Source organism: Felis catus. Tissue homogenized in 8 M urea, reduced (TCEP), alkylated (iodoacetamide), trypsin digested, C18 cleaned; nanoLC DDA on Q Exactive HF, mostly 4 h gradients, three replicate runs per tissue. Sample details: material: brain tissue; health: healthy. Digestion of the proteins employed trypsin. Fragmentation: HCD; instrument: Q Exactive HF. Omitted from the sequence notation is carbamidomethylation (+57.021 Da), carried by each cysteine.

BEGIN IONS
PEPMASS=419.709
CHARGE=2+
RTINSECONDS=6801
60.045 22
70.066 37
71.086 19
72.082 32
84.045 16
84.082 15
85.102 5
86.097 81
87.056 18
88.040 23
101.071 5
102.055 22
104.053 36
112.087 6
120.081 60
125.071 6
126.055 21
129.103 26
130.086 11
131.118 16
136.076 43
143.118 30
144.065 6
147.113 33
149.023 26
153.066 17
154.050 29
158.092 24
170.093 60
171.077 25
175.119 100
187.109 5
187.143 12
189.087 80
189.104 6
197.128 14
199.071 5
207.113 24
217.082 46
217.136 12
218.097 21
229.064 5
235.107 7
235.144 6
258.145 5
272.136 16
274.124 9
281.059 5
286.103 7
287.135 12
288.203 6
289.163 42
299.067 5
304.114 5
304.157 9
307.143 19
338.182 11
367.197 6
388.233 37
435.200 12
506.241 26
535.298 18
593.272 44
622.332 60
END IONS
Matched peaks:
175.119 y1+
289.163 y3+
388.233 y4+
535.298 y5+
622.332 y6+
217.082 b2+
304.114 b3+
158.092 y1-NH3+
272.136 y3-NH3+
199.071 b2-H2O+
286.103 b3-H2O+
60.045 a1+
189.087 a2+
72.082 imm. V
84.045 imm. E-H2O
102.055 imm. E
112.087 imm. R-NH3
120.081 imm. F
Proposed peptides:
1. SESFVGGR 99%
Theoretical neutral mass: 837.3981 Da
Cleavages seen: 5 of 7
Protein: Succinate-semialdehyde dehydrogenase (ALDH5A1, A0ABI7ZDB1)
Protein positions: 49-56
Order not shown by the fragments: S1-E2